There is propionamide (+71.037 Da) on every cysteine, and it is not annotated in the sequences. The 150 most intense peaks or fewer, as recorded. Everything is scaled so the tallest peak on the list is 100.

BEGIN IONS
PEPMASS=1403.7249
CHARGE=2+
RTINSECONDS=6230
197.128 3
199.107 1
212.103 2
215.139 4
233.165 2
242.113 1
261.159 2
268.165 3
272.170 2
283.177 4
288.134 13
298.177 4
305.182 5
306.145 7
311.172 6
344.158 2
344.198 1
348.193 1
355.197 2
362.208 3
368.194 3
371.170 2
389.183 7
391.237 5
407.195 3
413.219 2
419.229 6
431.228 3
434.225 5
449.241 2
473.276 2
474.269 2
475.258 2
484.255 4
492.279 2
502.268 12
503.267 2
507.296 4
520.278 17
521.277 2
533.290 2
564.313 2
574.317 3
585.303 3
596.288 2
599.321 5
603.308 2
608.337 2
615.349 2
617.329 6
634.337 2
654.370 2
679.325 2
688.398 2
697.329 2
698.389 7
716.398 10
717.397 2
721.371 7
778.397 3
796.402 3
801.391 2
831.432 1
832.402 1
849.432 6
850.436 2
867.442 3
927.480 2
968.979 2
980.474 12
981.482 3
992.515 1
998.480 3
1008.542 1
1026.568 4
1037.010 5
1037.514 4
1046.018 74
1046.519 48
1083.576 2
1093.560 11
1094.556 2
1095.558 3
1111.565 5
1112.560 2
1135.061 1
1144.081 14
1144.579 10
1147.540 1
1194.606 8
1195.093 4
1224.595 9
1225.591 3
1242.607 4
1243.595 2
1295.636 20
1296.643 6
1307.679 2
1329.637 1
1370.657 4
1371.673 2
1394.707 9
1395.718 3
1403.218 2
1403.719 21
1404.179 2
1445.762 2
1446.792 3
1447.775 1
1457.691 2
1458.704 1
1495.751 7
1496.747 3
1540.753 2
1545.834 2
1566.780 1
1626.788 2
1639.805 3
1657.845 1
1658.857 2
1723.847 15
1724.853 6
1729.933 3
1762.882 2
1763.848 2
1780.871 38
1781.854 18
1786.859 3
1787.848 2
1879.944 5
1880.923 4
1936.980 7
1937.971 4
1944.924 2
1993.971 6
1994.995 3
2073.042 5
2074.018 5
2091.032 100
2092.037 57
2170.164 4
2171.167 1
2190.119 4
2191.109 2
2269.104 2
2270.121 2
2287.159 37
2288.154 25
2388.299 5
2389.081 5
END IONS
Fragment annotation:
| m/z | ion |
|---|---|
| 305.18 | y3 +SAK |
| 434.23 | y4 +E |
| 533.29 | y5 +V |
| 634.34 | y6 +T |
| 721.37 | y7 +S |
| 849.43 | y8 +Q |
| 980.47 | y9 +M |
| 1093.56 | y10 +L |
| 1224.60 | y11 +M |
| 1295.64 | y12 +A |
| 1394.71 | y13 +V |
| 1495.75 | y14 +T |
| 1626.79 | y15 +M |
| 1723.85 | y16 +P |
| 1780.87 | y17 +G |
| 1879.94 | y18 +V |
| 1936.98 | y19 +G |
| 968.98 | y19^2 |
| 1993.97 | y20 +G |
| 2091.03 | y21 +P |
| 1046.02 | y21^2 |
| 2190.12 | y22 +V |
| 1095.56 | y22^2 |
| 2287.16 | y23 +P |
| 1144.08 | y23^2 |
| 1194.61 | y24^2 +T |
| 306.15 | b3 +ASF |
| 419.23 | b4 +I |
| 520.28 | b5 +T |
| 617.33 | b6 +P |
| 716.40 | b7 +V |
| 1026.57 | b11 |
| 1083.58 | b12 +G |
| 831.43 | y8-H2O |
| 832.40 | y8-NH3 |
| 1763.85 | y17-NH3 |
| 2073.04 | y21-H2O |
| 2074.02 | y21-NH3 |
| 1037.01 | y21-H2O^2 |
| 1135.06 | y23-H2O^2 |
| 288.13 | b3-H2O |
| 502.27 | b5-H2O |
| 599.32 | b6-H2O |
| 698.39 | b7-H2O |
| 1008.54 | b11-H2O |
| 391.24 | a4 |
| 492.28 | a5 |
| 1403.72 | p^2 |
| 197.13 | PV internal |
| 199.11 | TP internal |
| 212.10 | PGG internal |
| 215.14 | IT internal |
| 233.17 | FI-CO internal |
| 261.16 | FI internal |
| 298.18 | TPV internal |
| 311.17 | VPGG internal |
| 344.20 | FIT-H2O internal |
| 348.19 | SFI internal |
| 362.21 | FIT internal |
| 368.19 | PGGVG internal |
| 449.24 | SFIT internal |
| 507.30 | PVPGGV internal |
| 503.27 | b5-H2O iso1 |
| 521.28 | b5 iso1 |
| 717.40 | b7 iso1 |
| 850.44 | y8 iso1 |
| 981.48 | y9 iso1 |
| 1037.51 | y21-H2O^2 iso1 |
| 1046.52 | y21^2 iso1 |
| 1094.56 | y10 iso1 |
| 1144.58 | y23^2 iso1 |
| 1225.59 | y11 iso1 |
| 1296.64 | y12 iso1 |
| 1395.72 | y13 iso1 |
| 1496.75 | y14 iso1 |
| 1724.85 | y16 iso1 |
| 1937.97 | y19 iso1 |
| 2092.04 | y21 iso1 |
| 2191.11 | y22 iso1 |
| 2288.15 | y23 iso1 |
Leading candidate: ASFITPVPGGVGPMTVAMLMQSTVESAK
Certainty: 0.99
Modified residues: none
Theoretical neutral mass: 2805.4115 Da
Precursor error: +8.5 ppm
Cleavages seen: 23 of 27
Source protein: C-1-tetrahydrofolate synthase, cytoplasmic (MTHFD1, P11586)
Position in protein: 265-292
Neutral mass: 2805.435 Da

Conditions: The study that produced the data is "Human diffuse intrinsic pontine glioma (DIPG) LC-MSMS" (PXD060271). Sample from Homo sapiens. The enzyme used for digestion was trypsin. The spectra come from Q Exactive HF, and fragmentation was by HCD.